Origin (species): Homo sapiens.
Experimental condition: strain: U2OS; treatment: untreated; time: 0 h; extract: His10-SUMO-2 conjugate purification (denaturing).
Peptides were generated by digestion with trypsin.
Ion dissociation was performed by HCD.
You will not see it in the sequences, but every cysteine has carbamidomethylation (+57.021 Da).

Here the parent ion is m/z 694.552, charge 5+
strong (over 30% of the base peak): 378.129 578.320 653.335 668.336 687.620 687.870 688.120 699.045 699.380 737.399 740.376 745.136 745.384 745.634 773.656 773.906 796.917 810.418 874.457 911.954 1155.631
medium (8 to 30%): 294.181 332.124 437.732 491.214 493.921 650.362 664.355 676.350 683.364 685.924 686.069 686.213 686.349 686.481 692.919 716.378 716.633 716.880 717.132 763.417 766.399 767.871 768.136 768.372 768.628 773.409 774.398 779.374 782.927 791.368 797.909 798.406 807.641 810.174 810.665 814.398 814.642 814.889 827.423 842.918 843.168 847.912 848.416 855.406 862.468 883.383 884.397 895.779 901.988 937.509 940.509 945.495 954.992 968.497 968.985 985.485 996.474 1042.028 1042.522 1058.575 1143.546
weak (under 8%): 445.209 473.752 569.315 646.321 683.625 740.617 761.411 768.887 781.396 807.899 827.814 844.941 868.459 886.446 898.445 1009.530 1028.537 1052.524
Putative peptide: DDFLDDPGLRNDTRNMPVQLPLAHSGWLFK with an M+1 precursor (prob. 0.85); anything else (prob. 0.15)
PTMs: none
Chemical formula: C155H235N43O46S
Calculated monoisotopic mass: 3466.7092 Da
Intensity explained: 20%
Cleavages seen: 11 of 29
Species: Homo sapiens
Neutral mass: 3467.724 Da (M+1 peak)
Residues the ladder does not order: D1-F3, D5-D12, T13-N15, M16-L20, G26-L28, F29-K30
Fragment ions: y2 = 294.181, b3 = 378.129, y7 2+ = 437.732, b4 = 491.214, y10-H2O 2+ = 569.315, y10 2+ = 578.320, y5 = 650.362, y18 3+ = 699.045, y18 3+ isotope = 699.380, y6 = 737.399, y15 2+ = 862.468, y7 = 874.457, y8 = 945.495, y9 = 1058.575, y10 = 1155.631